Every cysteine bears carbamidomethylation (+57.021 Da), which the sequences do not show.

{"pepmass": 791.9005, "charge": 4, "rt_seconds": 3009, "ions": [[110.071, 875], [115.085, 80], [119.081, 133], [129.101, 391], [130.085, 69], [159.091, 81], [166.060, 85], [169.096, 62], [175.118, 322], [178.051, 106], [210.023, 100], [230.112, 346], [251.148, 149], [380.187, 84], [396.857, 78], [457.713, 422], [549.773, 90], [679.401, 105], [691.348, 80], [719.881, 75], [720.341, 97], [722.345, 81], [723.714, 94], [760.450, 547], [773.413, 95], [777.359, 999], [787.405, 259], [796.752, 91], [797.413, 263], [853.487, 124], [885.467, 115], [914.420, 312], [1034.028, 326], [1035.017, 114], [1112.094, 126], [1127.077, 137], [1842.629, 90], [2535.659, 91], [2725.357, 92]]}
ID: TQLGADRVAEQLRDAGAKADALHGGMTQGAR
Probability correct: 0.90
PTMs: none | Elemental formula: C129H218N46O45S | Calculated mass: 3163.5905 Da | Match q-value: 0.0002 | From protein: ATP-dependent RNA helicase (SCO4096, Q9RKJ0) | Neutral mass: 3163.573 Da | Residues the ladder does not order: T1-Q2, L3-R13, D14-D20, A21-L22, G25-A30
Peaks accounted for:
y1: 175.118
y7: 720.341
y8: 777.359
y9: 914.420
y9++: 457.713
y11++: 549.773
b2: 230.112
b13++: 719.881
b20++: 1034.028
b23+++: 796.752
p-H2O++++: 787.405
int LH: 251.148
imm(H): 110.071

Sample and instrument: Species: Streptomyces coelicolor A3(2). Digestion of the proteins employed trypsin. Which instrument and fragmentation? Q Exactive and HCD.